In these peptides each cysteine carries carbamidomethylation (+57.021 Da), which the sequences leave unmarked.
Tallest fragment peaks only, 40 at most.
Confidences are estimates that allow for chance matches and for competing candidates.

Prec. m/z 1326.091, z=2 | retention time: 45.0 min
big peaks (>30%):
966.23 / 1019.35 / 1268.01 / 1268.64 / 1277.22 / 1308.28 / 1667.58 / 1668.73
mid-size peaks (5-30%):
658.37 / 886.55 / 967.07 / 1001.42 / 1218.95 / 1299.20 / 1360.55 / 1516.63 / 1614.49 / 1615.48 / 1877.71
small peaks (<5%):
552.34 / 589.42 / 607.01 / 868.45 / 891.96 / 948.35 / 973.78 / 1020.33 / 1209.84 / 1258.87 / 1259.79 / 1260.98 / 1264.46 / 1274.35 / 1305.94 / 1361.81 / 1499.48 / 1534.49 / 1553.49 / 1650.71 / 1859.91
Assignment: ERS(+79.97)PGS(+79.97)PLPPLPEDGEGSEVINSK (prob. 90%)
Mods: phosphorylation on S3 and phosphorylation on S6 | Calculated mass: 2650.1565 Da | Share of listed intensity explained: 48% | Bond coverage: 4 of 23 | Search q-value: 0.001 | Protein match: Protein lin-37 homolog (Lin37, Q9D8N6)
Assignments: b8-H2O (966.23), y16 (1667.58), precursor-H3PO4++ (1277.22), y16 iso1 (1668.73), y10 (1019.35), b14-H2O (1614.49), b8-H3PO4 (886.55), y18 (1877.71), y10-H2O (1001.42), y18-H2O (1859.91), b13-H2O (1499.48), b11-NH3 (1274.35), y10 iso1 (1020.33), y19-H3PO4++ (973.78), y15-NH3 (1553.49), y16-NH3 (1650.71), b5 (607.01), b14-H3PO4 (1534.49)

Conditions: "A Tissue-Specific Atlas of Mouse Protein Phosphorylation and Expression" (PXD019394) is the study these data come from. Organism of origin: Mus musculus. Sample conditions: run type: fraction series; material: testis; extract: phosphopeptides, SCX-IMAC enrichment; fraction: 5. Digestion protease: trypsin. Instrument used: LTQ Orbitrap. Fragmentation used: CID. Fragments were measured at unit resolution, so match them within 0.5 m/z.